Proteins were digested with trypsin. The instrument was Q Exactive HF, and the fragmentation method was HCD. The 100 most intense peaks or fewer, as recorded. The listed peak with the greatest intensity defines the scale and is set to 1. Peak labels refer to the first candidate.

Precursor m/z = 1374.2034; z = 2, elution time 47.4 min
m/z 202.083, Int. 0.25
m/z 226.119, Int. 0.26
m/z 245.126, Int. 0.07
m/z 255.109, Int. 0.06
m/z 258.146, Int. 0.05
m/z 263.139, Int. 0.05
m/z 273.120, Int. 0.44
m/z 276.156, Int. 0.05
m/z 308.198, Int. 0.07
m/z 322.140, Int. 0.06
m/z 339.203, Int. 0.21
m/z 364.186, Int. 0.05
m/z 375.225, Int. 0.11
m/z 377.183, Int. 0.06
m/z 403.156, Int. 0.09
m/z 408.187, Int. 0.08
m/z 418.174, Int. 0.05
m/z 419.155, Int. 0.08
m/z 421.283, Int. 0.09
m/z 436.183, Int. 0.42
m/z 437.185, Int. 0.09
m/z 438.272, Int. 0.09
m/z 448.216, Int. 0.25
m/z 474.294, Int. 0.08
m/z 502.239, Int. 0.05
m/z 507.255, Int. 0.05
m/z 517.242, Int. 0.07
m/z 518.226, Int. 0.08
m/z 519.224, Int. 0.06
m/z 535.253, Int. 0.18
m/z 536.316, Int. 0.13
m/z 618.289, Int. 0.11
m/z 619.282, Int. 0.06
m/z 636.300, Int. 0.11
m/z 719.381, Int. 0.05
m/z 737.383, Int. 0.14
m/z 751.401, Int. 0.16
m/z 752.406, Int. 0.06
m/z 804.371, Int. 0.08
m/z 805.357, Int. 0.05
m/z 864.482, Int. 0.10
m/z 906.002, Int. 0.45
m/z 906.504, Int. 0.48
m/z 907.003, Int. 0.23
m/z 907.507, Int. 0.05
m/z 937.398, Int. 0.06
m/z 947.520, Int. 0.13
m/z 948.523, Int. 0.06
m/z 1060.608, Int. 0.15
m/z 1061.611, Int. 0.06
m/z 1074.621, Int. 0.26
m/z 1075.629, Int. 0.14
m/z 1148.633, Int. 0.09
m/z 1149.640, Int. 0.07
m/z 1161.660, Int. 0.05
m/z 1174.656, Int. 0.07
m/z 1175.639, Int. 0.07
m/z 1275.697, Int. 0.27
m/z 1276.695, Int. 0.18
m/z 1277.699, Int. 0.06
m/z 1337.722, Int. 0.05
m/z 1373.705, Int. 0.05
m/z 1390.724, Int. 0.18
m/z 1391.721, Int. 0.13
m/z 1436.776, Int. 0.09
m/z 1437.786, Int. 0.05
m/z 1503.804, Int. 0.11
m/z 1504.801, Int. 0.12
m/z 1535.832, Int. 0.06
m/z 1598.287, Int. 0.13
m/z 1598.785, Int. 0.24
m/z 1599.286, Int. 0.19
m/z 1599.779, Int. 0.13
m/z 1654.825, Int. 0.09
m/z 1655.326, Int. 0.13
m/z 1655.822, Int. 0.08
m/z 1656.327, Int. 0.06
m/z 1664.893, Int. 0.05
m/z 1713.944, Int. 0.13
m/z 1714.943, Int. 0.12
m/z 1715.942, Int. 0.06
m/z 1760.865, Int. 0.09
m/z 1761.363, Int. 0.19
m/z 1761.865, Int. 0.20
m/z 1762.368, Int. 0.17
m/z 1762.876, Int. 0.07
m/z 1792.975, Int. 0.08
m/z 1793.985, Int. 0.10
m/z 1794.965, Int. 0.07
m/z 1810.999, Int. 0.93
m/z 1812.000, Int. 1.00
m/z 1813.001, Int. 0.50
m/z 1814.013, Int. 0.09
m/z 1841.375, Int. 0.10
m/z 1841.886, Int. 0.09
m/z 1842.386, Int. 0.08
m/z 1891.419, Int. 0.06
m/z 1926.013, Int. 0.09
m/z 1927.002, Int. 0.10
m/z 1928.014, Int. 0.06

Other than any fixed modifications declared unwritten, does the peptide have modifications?
No reportable modification.

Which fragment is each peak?
- y2 +EK, 276.156
- y3 +V, 375.225
- y4 +V, 474.294
- y6 +NY, 751.401
- y7 +I, 864.482
- y9 +PI, 1074.621
- y10 +S, 1161.660
- y12 +GG, 1275.697
- y13 +D, 1390.724
- y14 +I, 1503.804
- y16 +PI, 1713.944
- y17 +P, 1810.999
- y17^2+, 906.002
- y18 +D, 1926.013
- b2 +NS, 202.083
- b3 +A, 273.120
- b4 +Y, 436.183
- b5 +V, 535.253
- b6 +T, 636.300
- b8 +WD, 937.398
- y2-H2O, 258.146
- y17-H2O, 1792.975
- y17-NH3, 1793.985
- b3-H2O, 255.109
- b4-H2O, 418.174
- b4-NH3, 419.155
- b5-H2O, 517.242
- b5-NH3, 518.226
- b6-H2O, 618.289
- b7-H2O, 804.371
- b7-NH3, 805.357
- a3, 245.126
- a4, 408.187
- a5, 507.255
- YV internal, 263.139
- PPI internal, 308.198
- SAY internal, 322.140
- YVT internal, 364.186
- NYV internal, 377.183
- PPII internal, 421.283
- PIIN internal, 438.272
- b4 iso1, 437.185
- y6 iso1, 752.406
- y17^2+ iso1, 906.504
- y17^2+ iso2, 907.003
- y17^2+ iso3, 907.507
- y9 iso1, 1075.629
- y12 iso1, 1276.695
- y12 iso2, 1277.699
- y13 iso1, 1391.721
- y14 iso1, 1504.801
- y16 iso1, 1714.943
- y16 iso2, 1715.942
- y17 iso1, 1812.000
- y17 iso2, 1813.001
- y17 iso3, 1814.013
- y18 iso1, 1927.002
- y18 iso2, 1928.014

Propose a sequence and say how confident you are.
NSAYVTWDPPIIDGGSPIINYVVEK (confidence 0.99)